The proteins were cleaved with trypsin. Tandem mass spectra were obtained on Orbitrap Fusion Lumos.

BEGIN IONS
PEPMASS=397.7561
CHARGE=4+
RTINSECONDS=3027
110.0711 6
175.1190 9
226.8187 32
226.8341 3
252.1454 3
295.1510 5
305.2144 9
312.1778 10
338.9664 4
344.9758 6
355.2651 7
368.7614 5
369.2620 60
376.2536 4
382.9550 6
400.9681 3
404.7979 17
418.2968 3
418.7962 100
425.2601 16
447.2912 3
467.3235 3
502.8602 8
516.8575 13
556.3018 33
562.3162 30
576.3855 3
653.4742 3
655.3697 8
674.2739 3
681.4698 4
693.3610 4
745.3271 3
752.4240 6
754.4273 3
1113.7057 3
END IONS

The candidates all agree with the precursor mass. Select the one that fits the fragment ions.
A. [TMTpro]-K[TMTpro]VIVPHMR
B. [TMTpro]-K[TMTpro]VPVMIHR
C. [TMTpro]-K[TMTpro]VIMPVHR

Answer: B
Matching the b and y ions to the spectrum gives 4 for A, 10 for B and 5 for C.

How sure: 0.99
Peak labels: 110.07 is Imm-H | 175.12 is y(1) | 295.15 is y(2)-NH3 | 305.21 is intact tag | 312.18 is y(2) | 369.26 is b(1)^2 | 418.80 is b(2)^2 | 425.26 is y(3) | 467.32 is b(3)^2 | 516.86 is b(4)^2 | 556.30 is y(4) | 655.37 is y(5) | 752.42 is y(6)